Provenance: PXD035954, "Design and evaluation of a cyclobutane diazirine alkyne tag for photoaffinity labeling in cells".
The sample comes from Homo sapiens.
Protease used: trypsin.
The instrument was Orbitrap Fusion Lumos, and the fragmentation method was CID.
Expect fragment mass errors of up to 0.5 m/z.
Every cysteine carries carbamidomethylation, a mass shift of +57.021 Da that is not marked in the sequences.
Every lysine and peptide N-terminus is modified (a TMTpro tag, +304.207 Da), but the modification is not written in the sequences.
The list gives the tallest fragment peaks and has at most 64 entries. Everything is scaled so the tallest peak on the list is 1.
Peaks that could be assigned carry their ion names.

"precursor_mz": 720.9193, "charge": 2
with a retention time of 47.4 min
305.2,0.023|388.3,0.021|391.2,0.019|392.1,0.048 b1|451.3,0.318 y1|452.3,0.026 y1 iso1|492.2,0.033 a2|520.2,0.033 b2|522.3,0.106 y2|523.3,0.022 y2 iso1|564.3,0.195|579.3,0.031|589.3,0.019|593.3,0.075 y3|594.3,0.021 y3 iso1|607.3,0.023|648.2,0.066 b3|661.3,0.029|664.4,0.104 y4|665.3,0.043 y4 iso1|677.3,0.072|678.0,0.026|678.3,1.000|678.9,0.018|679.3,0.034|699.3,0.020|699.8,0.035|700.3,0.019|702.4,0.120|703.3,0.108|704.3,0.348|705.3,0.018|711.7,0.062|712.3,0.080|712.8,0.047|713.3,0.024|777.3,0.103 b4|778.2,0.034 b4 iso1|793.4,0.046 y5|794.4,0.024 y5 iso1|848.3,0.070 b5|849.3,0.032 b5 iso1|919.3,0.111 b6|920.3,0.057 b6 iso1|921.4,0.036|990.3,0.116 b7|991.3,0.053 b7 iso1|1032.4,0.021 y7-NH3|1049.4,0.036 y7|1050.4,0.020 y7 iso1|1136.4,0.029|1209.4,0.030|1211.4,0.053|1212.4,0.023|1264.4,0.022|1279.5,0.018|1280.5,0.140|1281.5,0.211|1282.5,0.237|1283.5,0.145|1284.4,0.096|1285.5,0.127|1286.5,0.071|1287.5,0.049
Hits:
* SQQEAAAK (prob. 99%)
Mods: only the fixed ones | Theoretical neutral mass: 1439.8229 Da | Mass error: +0.8 ppm | Backbone bonds with an ion: 7 of 7 | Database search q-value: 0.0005 | Protein: Protein ERGIC-53 (LMAN1, P49257) | Position in protein: 500-507 | Stretches of unproven order: none